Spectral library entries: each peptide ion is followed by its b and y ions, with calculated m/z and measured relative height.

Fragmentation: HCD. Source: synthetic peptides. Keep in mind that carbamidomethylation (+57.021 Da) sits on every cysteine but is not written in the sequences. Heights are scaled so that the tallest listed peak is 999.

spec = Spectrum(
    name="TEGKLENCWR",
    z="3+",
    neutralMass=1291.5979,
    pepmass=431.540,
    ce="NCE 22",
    Mz=np.array([175.119, 231.098, 261.118, 288.119, 318.140, 329.674, 361.198, 386.695, 439.203, 503.250, 521.229, 529.298, 531.761, 596.282, 635.272, 658.341, 764.314, 877.398]),
    RelativeIntensity=np.array([13, 135, 5, 2, 6, 3, 29, 3, 4, 16, 37, 2, 999, 333, 38, 6, 37, 63]),
    ion=["y1+", "b2+", "y3++", "b3+", "y4++", "b6++", "y2+", "b7++", "y6++", "y7++", "y3+", "b5+", "y8++", "y9++", "y4+", "b6+", "y5+", "y6+"]
)

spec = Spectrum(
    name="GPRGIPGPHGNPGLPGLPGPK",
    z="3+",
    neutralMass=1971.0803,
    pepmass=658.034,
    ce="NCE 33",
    Mz=np.array([147.113, 155.081, 244.166, 301.187, 366.711, 398.240, 435.241, 463.751, 481.288, 520.773, 569.299, 597.810, 635.362, 654.352, 665.398, 669.370, 732.415, 746.407, 787.931, 835.504, 932.556, 1040.538, 1103.621]),
    RelativeIntensity=np.array([393, 147, 205, 165, 97, 999, 258, 364, 257, 869, 122, 319, 511, 423, 707, 137, 79, 204, 178, 90, 520, 137, 191]),
    ion=["y1+", "b2+", "y2+", "y3+", "b8++", "y4+", "b9++", "b10++", "b5+", "b11++", "b12++", "b13++", "b7+", "b14++", "y7+", "y14++", "b8+", "y16++", "b17++", "y9+", "y10+", "b11+", "y12+"]
)

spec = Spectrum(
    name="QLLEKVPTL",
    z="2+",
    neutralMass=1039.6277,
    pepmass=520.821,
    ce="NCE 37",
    Mz=np.array([132.102, 233.150, 242.150, 330.202, 355.234, 429.271, 557.366, 686.408, 799.492]),
    RelativeIntensity=np.array([230, 290, 336, 999, 189, 86, 97, 79, 50]),
    ion=["y1+", "y2+", "b2+", "y3+", "b3+", "y4+", "y5+", "y6+", "y7+"]
)

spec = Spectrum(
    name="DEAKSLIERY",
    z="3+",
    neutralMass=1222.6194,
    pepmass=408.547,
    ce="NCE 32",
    Mz=np.array([182.081, 245.077, 266.124, 290.658, 316.114, 338.182, 347.200, 444.209, 454.764, 467.225, 490.282, 531.241, 554.803, 580.309, 644.325, 693.393, 780.425, 908.520]),
    RelativeIntensity=np.array([44, 203, 1, 61, 39, 217, 8, 42, 88, 999, 55, 96, 6, 468, 54, 114, 430, 12]),
    ion=["y1+", "b2+", "b5++", "y4++", "b3+", "y2+", "y5++", "b4+", "y7++", "y3+", "y8++", "b5+", "y9++", "y4+", "b6+", "y5+", "y6+", "y7+"]
)

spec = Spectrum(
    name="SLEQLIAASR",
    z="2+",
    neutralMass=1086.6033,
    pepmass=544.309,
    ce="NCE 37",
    Mz=np.array([175.119, 201.123, 262.151, 330.166, 333.188, 404.225, 458.225, 517.309, 571.309, 630.393, 758.452, 887.495]),
    RelativeIntensity=np.array([274, 815, 139, 125, 279, 828, 75, 999, 40, 678, 495, 503]),
    ion=["y1+", "b2+", "y2+", "b3+", "y3+", "y4+", "b4+", "y5+", "b5+", "y6+", "y7+", "y8+"]
)

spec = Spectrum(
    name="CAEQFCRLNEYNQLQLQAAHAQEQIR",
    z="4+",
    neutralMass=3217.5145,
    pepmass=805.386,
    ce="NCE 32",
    Mz=np.array([175.119, 232.075, 361.118, 441.233, 545.297, 545.304, 632.841, 654.777, 673.363, 696.871, 744.400, 753.413, 874.464, 881.459, 910.789, 952.496, 953.475, 996.490, 1023.533, 1264.676]),
    RelativeIntensity=np.array([612, 937, 656, 295, 211, 211, 725, 236, 500, 272, 733, 244, 217, 960, 226, 624, 719, 758, 999, 618]),
    ion=["y1+", "b2+", "b3+", "y7++", "y14+++", "y4+", "y11++", "b10++", "y5+", "y12++", "y6+", "y13++", "y15++", "y7+", "y22+++", "y8+", "y23+++", "y24+++", "y9+", "y11+"]
)

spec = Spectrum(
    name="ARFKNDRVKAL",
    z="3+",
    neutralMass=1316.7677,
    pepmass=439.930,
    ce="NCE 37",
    Mz=np.array([132.102, 203.139, 228.146, 293.705, 309.180, 331.234, 366.693, 375.214, 430.302, 444.744, 494.278, 558.325, 586.404, 593.844, 617.352, 701.430, 732.379, 815.473, 987.548]),
    RelativeIntensity=np.array([568, 126, 131, 19, 27, 19, 21, 37, 12, 361, 239, 999, 19, 176, 25, 35, 293, 55, 19]),
    ion=["y1+", "y2+", "b2+", "y5++", "b5++", "y3+", "b6++", "b3+", "y4+", "b7++", "b8++", "b9++", "y5+", "b10++", "b5+", "y6+", "b6+", "y7+", "b8+"]
)

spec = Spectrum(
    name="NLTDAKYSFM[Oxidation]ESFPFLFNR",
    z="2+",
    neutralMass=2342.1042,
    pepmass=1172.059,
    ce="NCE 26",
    Mz=np.array([175.119, 228.134, 289.162, 436.230, 444.209, 515.246, 549.314, 643.341, 793.436, 806.404, 893.436, 914.940, 940.504, 950.459, 1007.972, 1027.536, 1040.505, 1058.496, 1115.038, 1156.579, 1187.540, 1303.614, 1316.583, 1403.615, 1450.682, 1537.714, 1550.683, 1700.778, 1828.873, 1907.888]),
    RelativeIntensity=np.array([107, 74, 124, 184, 165, 341, 98, 169, 737, 479, 145, 252, 209, 999, 209, 230, 111, 464, 101, 198, 72, 156, 115, 71, 190, 675, 231, 730, 158, 81]),
    ion=["y1+", "b2+", "y2+", "y3+", "b4+", "b5+", "y4+", "b6+", "y6+", "b7+", "b8+", "y14++", "y7+", "y15++", "y16++", "y8+", "b9+", "y17++", "y18++", "y9+", "b10+", "y10+", "b11+", "b12+", "y11+", "y12+", "b13+", "y13+", "y14+", "b16+"]
)

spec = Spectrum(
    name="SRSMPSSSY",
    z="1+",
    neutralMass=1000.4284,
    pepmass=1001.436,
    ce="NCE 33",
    Mz=np.array([244.140, 331.172, 462.213, 540.230]),
    RelativeIntensity=np.array([171, 196, 209, 999]),
    ion=["b2+", "b3+", "b4+", "y5+"]
)

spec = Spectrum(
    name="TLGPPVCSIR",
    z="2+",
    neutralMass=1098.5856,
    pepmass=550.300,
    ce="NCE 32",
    Mz=np.array([175.119, 215.139, 272.160, 288.203, 366.197, 369.213, 375.235, 414.723, 443.234, 499.776, 535.266, 634.334, 731.387, 828.440, 885.461, 998.545]),
    RelativeIntensity=np.array([63, 181, 55, 14, 137, 6, 31, 692, 100, 5, 106, 97, 902, 221, 999, 8]),
    ion=["y1+", "b2+", "b3+", "y2+", "y6++", "b4+", "y3+", "y7++", "y8++", "y9++", "y4+", "y5+", "y6+", "y7+", "y8+", "y9+"]
)